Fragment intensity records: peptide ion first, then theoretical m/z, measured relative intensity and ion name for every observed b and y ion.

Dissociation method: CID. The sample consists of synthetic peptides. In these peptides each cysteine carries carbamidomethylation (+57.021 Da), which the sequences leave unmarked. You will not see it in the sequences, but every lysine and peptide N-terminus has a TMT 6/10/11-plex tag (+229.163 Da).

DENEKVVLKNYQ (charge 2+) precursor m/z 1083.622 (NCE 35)
911.53 / 100 <y11++>
929.06 / 86 <b10++>
1010.59 / 85 <b11++>
872.03 / 62 <b9++>
894.52 / 30 <y5>
781.44 / 28 <y4>
1272.72 / 25 <b7>
1074.58 / 24 <b5>
847.01 / 23 <y10++>
1173.65 / 20 <b6>
993.59 / 18 <y6>
1385.80 / 18 <b8>
725.46 / 14 <y8++>
717.33 / 13 <b4>
1449.92 / 8 <y8>
345.20 / 5 <b1>
1092.66 / 5 <y7>
474.24 / 4 <b2>
588.28 / 4 <b3>
693.41 / 3 <b8++>
1822.05 / 3 <y11>
587.33 / 2 <b6++>
636.86 / 2 <b7++>
789.98 / 2 <y9++>
1578.96 / 2 <y9>
1693.00 / 2 <y10>

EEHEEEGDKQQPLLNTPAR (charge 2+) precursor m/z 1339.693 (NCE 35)
1494.90 / 100 <y11>
1184.49 / 78 <b8>
881.52 / 26 <y8>
1797.87 / 23 <b11>
1160.59 / 21 <y18++>
1666.94 / 21 <y13>
1012.44 / 20 <b6>
883.40 / 19 <b5>
1096.07 / 15 <y17++>
1252.64 / 11 <b18++>
754.36 / 10 <b4>
1795.99 / 9 <y14>
1669.81 / 8 <b10>
1925.03 / 8 <y15>
1009.58 / 7 <y9>
488.26 / 6 <b2>
1027.54 / 6 <y16++>
1609.92 / 5 <y12>
625.31 / 4 <b3>
671.38 / 4 <y6>
1069.46 / 4 <b7>
1137.64 / 4 <y10>
1541.75 / 4 <b9>
747.95 / 3 <y11++>
963.02 / 3 <y15++>
1061.05 / 3 <b14++>
1168.59 / 3 <b16++>
558.30 / 2 <y5>
899.44 / 2 <b11++>
1004.50 / 2 <b13++>
1118.07 / 2 <b15++>

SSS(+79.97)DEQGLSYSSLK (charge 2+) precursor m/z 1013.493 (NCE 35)
913.52 / 100 <y6>
1340.73 / 98 <y10>
376.28 / 83 <y1>
826.49 / 75 <y5>
489.36 / 59 <y2>
1083.62 / 55 <y8>
943.36 / 48 <b6>
686.26 / 46 <b4>
1455.75 / 37 <y11>
663.42 / 36 <y4>
815.30 / 34 <b5>
1113.47 / 32 <b8>
576.39 / 28 <y3>
1211.68 / 28 <y9>
1026.60 / 20 <y7>
606.35 / 19 <y9++>
317.20 / 14 <b1>
855.40 / 11 <y13++>
1650.71 / 11 <b13>
811.88 / 10 <y12++>
728.38 / 9 <y11++>
404.23 / 7 <b2>
513.81 / 7 <y7++>
670.87 / 7 <y10++>
1200.50 / 7 <b9>
1000.38 / 6 <b7>
1622.75 / 6 <y12>
571.23 / 5 <b3>
1450.59 / 5 <b11>
1363.56 / 4 <b10>
1537.63 / 3 <b12>
542.32 / 2 <y8++>
1709.78 / 2 <y13>

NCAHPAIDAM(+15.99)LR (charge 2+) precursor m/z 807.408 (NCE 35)
1108.54 / 100 <b8>
712.34 / 81 <b4>
902.48 / 55 <y8>
506.28 / 48 <y4>
575.28 / 25 <b3>
1039.54 / 14 <y9>
504.24 / 11 <b2>
993.51 / 11 <b7>
1110.57 / 10 <y10>
720.35 / 8 <b11++>
344.21 / 7 <b1>
590.29 / 7 <b9++>
663.81 / 7 <b10++>
734.39 / 7 <y6>
880.43 / 7 <b6>
1439.70 / 7 <b11>
621.30 / 6 <y5>
1270.60 / 5 <y11>
554.77 / 4 <b8++>
635.81 / 3 <y11++>
288.20 / 2 <y2>
440.72 / 2 <b6++>
497.26 / 2 <b7++>
1179.58 / 2 <b9>

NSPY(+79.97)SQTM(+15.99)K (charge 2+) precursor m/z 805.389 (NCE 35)
1179.53 / 100 <y7>
431.25 / 92 <b2>
376.28 / 60 <y1>
344.21 / 35 <b1>
376.71 / 29 <y4++>
752.42 / 29 <y4>
771.33 / 17 <b4>
1266.56 / 17 <y8>
624.36 / 14 <y3>
1234.50 / 10 <b8>
590.27 / 9 <y7++>
986.42 / 8 <b6>
523.31 / 7 <y2>
839.45 / 7 <y5>
541.74 / 6 <y6++>
1082.48 / 5 <y6>
633.79 / 3 <y8++>
858.36 / 3 <b5>
528.30 / 2 <b3>
1087.47 / 2 <b7>

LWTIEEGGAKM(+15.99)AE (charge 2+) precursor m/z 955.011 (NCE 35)
772.45 / 100 <b10++>
872.51 / 67 <b5>
1001.55 / 67 <b6>
630.38 / 50 <b3>
845.97 / 50 <b11++>
343.25 / 33 <b1>
529.33 / 33 <b2>
743.47 / 33 <b4>
881.48 / 33 <b12++>
908.47 / 33 <y7>
1166.56 / 33 <y9>
1037.51 / 17 <y8>
1186.63 / 17 <b9>
1380.69 / 17 <y11>
1566.77 / 17 <y12>

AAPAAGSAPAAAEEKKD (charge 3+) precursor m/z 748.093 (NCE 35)
936.02 / 100 <y15++>
708.91 / 44 <y9++>
971.54 / 27 <y16++>
826.46 / 23 <b8>
372.24 / 20 <b2>
851.97 / 20 <y13++>
816.45 / 19 <y12++>
301.21 / 14 <b1>
611.37 / 12 <b5>
876.49 / 12 <b15++>
624.86 / 11 <y7++>
589.35 / 10 <y6++>
1416.81 / 10 <y9>
540.33 / 9 <b4>
668.39 / 9 <b6>
887.49 / 9 <y14++>
977.60 / 9 <y4>
787.94 / 8 <y11++>
553.83 / 7 <y5++>
660.38 / 7 <y8++>
755.42 / 7 <b7>
848.56 / 7 <y3>
1177.68 / 7 <y6>
424.78 / 6 <y3++>
489.31 / 6 <y4++>
1106.65 / 6 <y5>
1248.72 / 6 <y7>
491.30 / 5 <y2>
1265.67 / 5 <b13>
1394.71 / 5 <b14>
923.51 / 4 <b9>
469.30 / 3 <b3>
994.55 / 2 <b10>
1065.59 / 2 <b11>
1055.12 / 1 <b16++>
1487.85 / 1 <y10>

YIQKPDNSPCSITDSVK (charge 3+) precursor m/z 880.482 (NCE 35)
602.36 / 100 <b6++>
1039.54 / 63 <b14++>
562.38 / 45 <y3>
376.28 / 40 <y1>
778.45 / 28 <y5>
1436.73 / 24 <y11>
702.90 / 22 <b8++>
659.38 / 19 <b7++>
991.63 / 19 <b4>
1235.65 / 18 <y9>
496.32 / 17 <b4++>
931.50 / 17 <b12++>
1124.11 / 17 <y16++>
1003.54 / 12 <y14++>
634.38 / 10 <b3>
677.40 / 10 <y4>
831.44 / 10 <b10++>
1132.59 / 10 <b16++>
1203.71 / 10 <b6>
393.23 / 9 <b1>
1067.56 / 9 <y15++>
506.32 / 8 <b2>
618.33 / 8 <y9++>
824.91 / 8 <y13++>
1648.80 / 8 <y13>
978.57 / 7 <y7>
982.02 / 7 <b13++>
891.53 / 6 <y6>
1404.79 / 6 <b8>
475.34 / 5 <y2>
1322.68 / 5 <y10>
751.42 / 4 <b9++>
1083.05 / 4 <b15++>
1088.69 / 4 <b5>
1317.76 / 4 <b7>
489.79 / 3 <y7++>
776.38 / 3 <y12++>
1138.60 / 3 <y8>
544.85 / 2 <b5++>
569.80 / 2 <y8++>
661.84 / 2 <y10++>
718.87 / 1 <y11++>
1551.75 / 1 <y12>

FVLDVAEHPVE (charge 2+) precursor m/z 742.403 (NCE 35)
570.82 / 100 <b8++>
1003.57 / 90 <b7>
668.88 / 84 <b10++>
1140.63 / 69 <b8>
704.42 / 65 <b4>
344.18 / 31 <y3>
780.39 / 25 <y7>
619.34 / 24 <b9++>
874.52 / 19 <b6>
803.49 / 18 <b5>
481.24 / 8 <y4>
377.24 / 7 <b1>
681.32 / 7 <y6>
476.31 / 6 <b2>
589.39 / 5 <b3>
610.28 / 5 <y5>
1107.57 / 5 <y10>
1008.50 / 4 <y9>
247.13 / 2 <y2>
448.21 / 2 <y8++>
554.29 / 2 <y10++>
895.42 / 2 <y8>
1237.68 / 2 <b9>

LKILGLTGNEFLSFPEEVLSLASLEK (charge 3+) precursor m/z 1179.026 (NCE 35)
1543.88 / 100 <y12>
879.55 / 54 <b12++>
923.07 / 39 <b13++>
1415.82 / 39 <b22++>
705.43 / 38 <y4>
776.47 / 38 <y5>
976.59 / 36 <y7>
996.60 / 33 <b14++>
1223.70 / 33 <b18++>
1089.67 / 31 <y8>
889.56 / 23 <y6>
1777.98 / 23 <y14>
1280.25 / 21 <b19++>
1580.40 / 21 <b25++>
1323.76 / 19 <b20++>
1992.19 / 19 <b14>
505.32 / 18 <y2>
1380.30 / 18 <b21++>
1459.34 / 18 <b23++>
1690.95 / 17 <y13>
823.01 / 15 <b11++>
1758.09 / 14 <b12>
749.47 / 13 <b10++>
1515.88 / 13 <b24++>
376.28 / 12 <y1>
1109.65 / 12 <b16++>
1169.62 / 11 <y19++>
1317.78 / 11 <y10>
1845.12 / 11 <b13>
618.40 / 10 <y3>
772.44 / 10 <y12++>
926.68 / 10 <b4>
1096.79 / 10 <b6>
1188.74 / 10 <y9>
1197.83 / 10 <b7>
1645.01 / 10 <b11>
845.98 / 8 <y13++>
1141.11 / 8 <y18++>
1305.20 / 7 <y22++>
1497.94 / 7 <b10>
700.51 / 6 <b2>
1446.83 / 6 <y11>
813.60 / 5 <b3>
1361.74 / 5 <y23++>
684.95 / 4 <b9++>
983.70 / 4 <b5>
1019.57 / 4 <y16++>
1084.09 / 4 <y17++>
1254.85 / 4 <b8>
1368.90 / 4 <b9>
1596.91 / 4 <y25++>
1891.06 / 4 <y15>
343.25 / 2 <b1>
946.03 / 2 <y15++>
1276.69 / 2 <y21++>
463.84 / 1 <b4++>
627.93 / 1 <b8++>
1045.13 / 1 <b15++>
1220.15 / 1 <y20++>